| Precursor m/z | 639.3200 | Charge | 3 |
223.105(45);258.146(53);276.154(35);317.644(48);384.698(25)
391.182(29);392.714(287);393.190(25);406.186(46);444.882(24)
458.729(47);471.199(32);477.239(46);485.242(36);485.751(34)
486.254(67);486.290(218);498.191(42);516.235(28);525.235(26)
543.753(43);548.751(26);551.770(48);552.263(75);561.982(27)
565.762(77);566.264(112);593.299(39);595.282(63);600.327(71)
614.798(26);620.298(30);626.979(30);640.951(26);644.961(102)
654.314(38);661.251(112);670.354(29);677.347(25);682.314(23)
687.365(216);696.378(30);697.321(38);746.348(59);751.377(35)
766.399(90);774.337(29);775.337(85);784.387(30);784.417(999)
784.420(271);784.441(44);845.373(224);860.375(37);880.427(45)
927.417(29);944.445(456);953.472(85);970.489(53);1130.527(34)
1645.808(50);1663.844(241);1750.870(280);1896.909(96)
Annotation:
mz,ion
258.15,b3 +SGI
784.42,b8
970.49,b9 +W
1130.53,b10 +C(cam)
614.80,y9-NH3++
654.31,b7-NH3
766.40,b8-H2O
953.47,b9-NH3
Suggested sequence: SGIADNLLWC(cam)NNINRR [90%]
Mods: carbamidomethylation on C10
Formula: C80H130N28O25S
Calculated monoisotopic mass: 1914.9483 Da
Matched intensity: 11%
From protein: Protein MGA2 (MGA2, P40578)
Protein positions: 255-270
Species: Saccharomyces cerevisiae
Precursor neutral mass: 1914.938 Da

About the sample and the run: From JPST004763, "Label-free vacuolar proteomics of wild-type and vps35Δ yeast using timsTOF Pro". Sampled organism(s): Saccharomyces cerevisiae. Sample conditions: strain: BY4741; material: isolated vacuoles; genotype: wild type; time: stationary phase. Digestion enzyme: trypsin. Instrument | timsTOF Pro.